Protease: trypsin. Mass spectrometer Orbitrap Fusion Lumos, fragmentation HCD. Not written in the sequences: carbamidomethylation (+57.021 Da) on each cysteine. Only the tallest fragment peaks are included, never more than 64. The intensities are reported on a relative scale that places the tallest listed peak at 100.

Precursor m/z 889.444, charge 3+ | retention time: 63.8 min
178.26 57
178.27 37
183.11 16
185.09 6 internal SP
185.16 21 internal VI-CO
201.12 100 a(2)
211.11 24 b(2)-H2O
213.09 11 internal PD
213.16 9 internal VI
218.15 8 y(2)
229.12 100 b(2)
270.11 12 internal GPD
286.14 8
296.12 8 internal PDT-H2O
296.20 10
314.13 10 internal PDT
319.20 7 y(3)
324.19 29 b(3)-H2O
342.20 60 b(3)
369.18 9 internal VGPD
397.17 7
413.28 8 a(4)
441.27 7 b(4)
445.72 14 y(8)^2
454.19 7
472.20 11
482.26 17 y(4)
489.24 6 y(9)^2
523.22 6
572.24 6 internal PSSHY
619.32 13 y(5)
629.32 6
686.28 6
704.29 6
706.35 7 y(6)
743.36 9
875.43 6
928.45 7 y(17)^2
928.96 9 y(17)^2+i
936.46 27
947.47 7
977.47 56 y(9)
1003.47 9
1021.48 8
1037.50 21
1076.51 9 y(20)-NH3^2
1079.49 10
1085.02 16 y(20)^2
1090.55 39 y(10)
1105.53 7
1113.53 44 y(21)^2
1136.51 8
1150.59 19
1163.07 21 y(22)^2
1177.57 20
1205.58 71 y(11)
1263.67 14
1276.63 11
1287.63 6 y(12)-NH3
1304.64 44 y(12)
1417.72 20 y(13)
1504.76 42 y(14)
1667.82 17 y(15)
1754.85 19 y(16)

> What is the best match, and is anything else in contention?
EVIVGPDTTSYSLVDLSPSSHYTAK (prob. 99%)

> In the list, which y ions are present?
y2, y3, y4, y5, y6, y8, y9, y10, y11, y12, y13, y14, y15, y16, y17, y20, y21 and y22.